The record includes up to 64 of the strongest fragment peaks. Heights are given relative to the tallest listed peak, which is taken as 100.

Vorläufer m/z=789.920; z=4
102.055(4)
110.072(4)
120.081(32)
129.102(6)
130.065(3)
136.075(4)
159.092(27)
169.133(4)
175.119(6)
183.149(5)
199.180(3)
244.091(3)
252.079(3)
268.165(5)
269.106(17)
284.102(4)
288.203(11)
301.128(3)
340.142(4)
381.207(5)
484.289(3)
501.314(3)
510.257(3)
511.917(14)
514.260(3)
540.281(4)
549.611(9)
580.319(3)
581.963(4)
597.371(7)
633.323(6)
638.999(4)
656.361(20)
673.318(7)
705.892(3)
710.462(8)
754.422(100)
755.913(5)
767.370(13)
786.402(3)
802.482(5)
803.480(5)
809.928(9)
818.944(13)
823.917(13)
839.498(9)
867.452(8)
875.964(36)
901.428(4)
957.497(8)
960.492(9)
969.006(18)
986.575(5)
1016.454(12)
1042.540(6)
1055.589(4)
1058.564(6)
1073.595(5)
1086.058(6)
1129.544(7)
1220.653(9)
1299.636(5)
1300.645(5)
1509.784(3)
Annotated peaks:
E immonium 102.055
F immonium 120.081
Y immonium 136.075
W immonium 159.092
y1 175.119
internal NE 244.091
y2 288.203
internal WN 301.128
b4 484.289
b5 597.371
y11++ 656.361
y12++ 705.892
b6 710.462
y13++ 754.422
y14-H2O++ 809.928
y14++ 818.944
b7 839.498
y15-NH3++ 867.452
y15++ 875.964
y16-NH3++ 960.492
y16++ 969.006
b8 986.575
y17++ 1042.540
b9-H2O 1055.589
y9 1058.564
b9 1073.595
y18++ 1086.058
b10 1220.653
Candidate: KNQLLLEFSFWNEPVPRPGPNIYELR - 0.99
Molecular formula: C148H222N38O39
Theoretical neutral mass: 3155.6556 Da
Measured neutral mass: 3155.651 Da
Likely also present: MHAAYIRPGGVHQDLPLGLLDDIYEFSK, 4+, precursor 789.65. Ions: b2 269.106, b3 340.142, y4 510.257, y5 673.318, y6 786.402, y7 901.428, y8 1016.454, y9 1129.544, y13 1509.784

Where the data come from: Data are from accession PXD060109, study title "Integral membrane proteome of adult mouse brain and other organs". The sample under study is from Mus musculus. Conditions of this sample: genotype: wild type; material: skeletal muscle; extract: integral membrane fraction (carbonate-extracted); time: adult. Digestion of the proteins employed trypsin.